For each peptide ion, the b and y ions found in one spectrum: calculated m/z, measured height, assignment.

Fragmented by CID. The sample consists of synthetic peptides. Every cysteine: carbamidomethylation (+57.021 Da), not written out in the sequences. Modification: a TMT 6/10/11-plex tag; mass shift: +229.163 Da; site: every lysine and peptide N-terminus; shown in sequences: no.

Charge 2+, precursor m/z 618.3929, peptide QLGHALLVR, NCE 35
(175.119 8) [y1] | (274.187 5) [y2] | (286.200 1) [y5++] | (333.200 28) [b4++] | (354.729 5) [y6++]
(358.229 50) [b1] | (368.719 69) [b5++] | (383.240 2) [y7++] | (387.271 7) [y3] | (425.261 100) [b6++]
(471.313 23) [b2] | (481.803 53) [b7++] | (500.355 11) [y4] | (528.334 20) [b3] | (531.337 19) [b8++]
(571.393 13) [y5] | (665.393 14) [b4] | (708.452 22) [y6] | (736.430 22) [b5] | (765.473 59) [y7]
(849.514 53) [b6] | (878.557 74) [y8] | (962.598 28) [b7] | (1061.667 53) [b8]

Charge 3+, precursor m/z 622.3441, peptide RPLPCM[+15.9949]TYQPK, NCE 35
(376.276 2) [y1] | (473.328 14) [y2] | (551.291 2) [b7++] | (586.786 3) [y7++] | (601.387 100) [y3]
(632.823 2) [b8++] | (696.852 7) [b9++] | (764.450 1) [y4]

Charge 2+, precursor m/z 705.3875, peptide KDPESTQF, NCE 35
(294.145 4) [y2] | (395.193 1) [y3] | (464.779 26) [b4++] | (482.225 1) [y4] | (508.295 10) [b5++]
(558.819 49) [b6++] | (587.428 21) [b1] | (611.267 2) [y5] | (622.848 100) [b7++] | (702.455 2) [b2]
(823.347 2) [y7] | (928.550 4) [b4] | (1015.582 2) [b5] | (1116.630 4) [b6]

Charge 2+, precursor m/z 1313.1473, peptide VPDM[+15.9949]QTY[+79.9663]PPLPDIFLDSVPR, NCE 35
(458.272 29) [y4] | (541.318 35) [b3] | (573.299 8) [y5] | (636.353 3) [y11++] | (684.880 2) [y12++]
(686.383 6) [y6] | (688.354 4) [b4] | (733.406 2) [y13++] | (816.412 7) [b5] | (833.452 17) [y7]
(854.921 4) [y14++] | (905.445 2) [y15++] | (917.460 10) [b6] | (946.536 51) [y8] | (969.474 5) [y16++]
(1042.992 4) [y17++] | (1061.563 5) [y9] | (1100.505 7) [y18++] | (1149.032 12) [y19++] | (1158.615 68) [y10]
(1160.490 38) [b7] | (1257.542 12) [b8] | (1271.699 23) [y11] | (1354.595 1) [b9] | (1368.752 9) [y12]
(1465.805 100) [y13] | (1467.679 27) [b10] | (1564.732 4) [b11] | (1679.759 16) [b12] | (1708.835 12) [y14]
(1792.843 7) [b13] | (1809.882 9) [y15] | (1939.911 1) [b14]

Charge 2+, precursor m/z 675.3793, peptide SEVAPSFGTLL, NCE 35
(245.186 20) [y2] | (403.255 10) [y4] | (545.313 45) [b3] | (550.324 20) [y5] | (616.350 100) [b4]
(734.408 95) [y7] | (800.435 30) [b6] | (805.445 30) [y8] | (947.504 25) [b7] | (1105.573 35) [b9]

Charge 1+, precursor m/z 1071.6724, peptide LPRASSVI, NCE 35
(343.254 34) [b1] | (440.307 4) [b2] | (476.271 2) [y5] | (596.408 30) [b3] | (632.373 2) [y6]
(667.445 11) [b4] | (729.425 94) [y7] | (754.477 8) [b5] | (841.509 27) [b6] | (940.578 100) [b7]

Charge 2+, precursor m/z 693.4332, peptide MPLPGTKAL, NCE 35
(359.737 2) [y5++] | (361.211 46) [b1] | (408.263 12) [y6++] | (458.263 8) [b2] | (513.331 3) [y8++]
(560.397 4) [y3] | (571.348 55) [b3] | (592.367 20) [b7++] | (627.886 41) [b8++] | (661.445 7) [y4]
(718.466 3) [y5] | (725.422 1) [b5] | (815.519 60) [y6] | (826.469 1) [b6] | (928.603 4) [y7]
(1025.656 100) [y8]

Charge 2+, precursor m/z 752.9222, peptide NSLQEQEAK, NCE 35
(344.213 42) [b1] | (376.276 42) [y1] | (431.245 51) [b2] | (447.313 87) [y2] | (481.261 3) [y6++]
(544.329 45) [b3] | (576.355 35) [y3] | (672.388 59) [b4] | (704.414 80) [y4] | (801.430 68) [b5]
(833.457 53) [y5] | (929.489 35) [b6] | (961.515 61) [y6] | (1058.532 100) [b7] | (1074.599 43) [y7]
(1129.569 38) [b8] | (1161.631 53) [y8]

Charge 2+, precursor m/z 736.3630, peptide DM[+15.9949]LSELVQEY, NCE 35
(311.124 8) [y2] | (345.197 3) [b1] | (439.182 42) [y3] | (538.251 7) [y4] | (605.317 17) [b3]
(651.335 10) [y5] | (692.349 12) [b4] | (780.377 3) [y6] | (821.391 8) [b5] | (867.409 7) [y7]
(934.475 30) [b6] | (1033.544 100) [b7] | (1127.529 2) [y9] | (1161.602 30) [b8]

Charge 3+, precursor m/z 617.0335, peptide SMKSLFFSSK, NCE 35
(317.202 6) [b1] | (376.276 30) [y1] | (403.254 12) [b3++] | (446.770 53) [b4++] | (448.243 8) [b2]
(463.308 25) [y2] | (479.284 2) [y6++] | (503.312 100) [b5++] | (550.340 56) [y3] | (576.846 86) [b6++]
(650.380 50) [b7++] | (693.896 31) [b8++] | (697.408 61) [y4] | (701.429 12) [y8++] | (737.412 15) [b9++]
(766.949 20) [y9++] | (805.501 2) [b3] | (844.477 52) [y5] | (892.533 3) [b4] | (957.561 5) [y6]
(1005.617 5) [b5] | (1044.593 6) [y7] | (1152.685 4) [b6] | (1299.754 2) [b7]

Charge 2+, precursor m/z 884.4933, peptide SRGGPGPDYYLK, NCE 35
(317.202 1) [b1] | (376.276 15) [y1] | (473.303 5) [b2] | (477.254 5) [b8++] | (489.360 9) [y2]
(530.325 2) [b3] | (558.785 1) [b9++] | (587.346 5) [b4] | (640.317 5) [b10++] | (652.423 8) [y3]
(684.399 2) [b5] | (696.859 4) [b11++] | (726.396 2) [y11++] | (741.421 3) [b6] | (815.486 100) [y4]
(838.473 3) [b7] | (953.500 97) [b8] | (1027.566 4) [y6] | (1084.588 1) [y7] | (1116.564 4) [b9]
(1181.640 9) [y8] | (1238.662 4) [y9] | (1279.627 6) [b10] | (1295.683 12) [y10] | (1392.711 12) [b11]